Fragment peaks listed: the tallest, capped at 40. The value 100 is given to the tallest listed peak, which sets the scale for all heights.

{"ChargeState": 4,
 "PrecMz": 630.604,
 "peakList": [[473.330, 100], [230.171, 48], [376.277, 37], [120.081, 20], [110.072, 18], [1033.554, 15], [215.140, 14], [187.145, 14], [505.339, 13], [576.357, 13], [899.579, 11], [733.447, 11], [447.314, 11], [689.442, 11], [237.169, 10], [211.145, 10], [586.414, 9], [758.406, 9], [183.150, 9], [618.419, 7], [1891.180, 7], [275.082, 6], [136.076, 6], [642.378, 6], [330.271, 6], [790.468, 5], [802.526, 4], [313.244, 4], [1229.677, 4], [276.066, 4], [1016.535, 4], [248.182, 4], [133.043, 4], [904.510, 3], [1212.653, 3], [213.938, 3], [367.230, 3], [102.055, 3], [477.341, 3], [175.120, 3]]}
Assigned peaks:
102.055	imm E
120.081	imm F
133.043	imm C(cam)
183.150	internal-LP-CO
187.145	internal-LT-CO
211.145	internal-LP
215.140	internal-LT
230.171	whole tag
237.169	y2 2+
275.082	internal-C[Carbamidomethyl]N
276.066	internal-DC[Carbamidomethyl]
330.271	a1
367.230	b4 2+
376.277	y1
473.330	y2
477.341	a2
505.339	b2
586.414	y3
618.419	b3
733.447	b4
790.468	b5
904.510	b6
1016.535	b7-NH3
1033.554	b7
1229.677	b9-H2O
ID: K[TMT6plex]FLDGNELTLADC[Carbamidomethyl]NLLPK[TMT6plex] - high; else [TMT6plex]-KFLDGNELTLADC[Carbamidomethyl]NLLPK[TMT6plex] - very low
PTMs: a TMT 6/10/11-plex tag on K1, carbamidomethylation on C13 and a TMT 6/10/11-plex tag on K18; Theoretical neutral mass: 2518.3871 Da; Share of listed intensity explained: 76%; Cleavages seen: 9 of 17; Protein match: Chloride intracellular channel protein 1 (CLIC1, O00299); Location: 166-183; Species: Homo sapiens; Observed mass: 2518.387 Da; Order taken from the database: K1-F2, L8-L15

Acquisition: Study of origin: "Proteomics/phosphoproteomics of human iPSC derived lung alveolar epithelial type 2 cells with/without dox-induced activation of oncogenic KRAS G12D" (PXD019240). Source species: Homo sapiens. Conditions of this sample: strain: iPSC line with NKX2-1 GFP and SFTPC tdTomato reporters; material: iPSC-derived alveolar epithelial type 2 cells; genotype: doxycycline-inducible KRAS G12D in AAVS1; extract: whole proteome; tmt mix: doxycycline vs vehicle. Protease used: trypsin. These spectra were measured on Q Exactive HF-X. Fragment peaks have been charge-reduced to 1+ wherever their charge could be determined.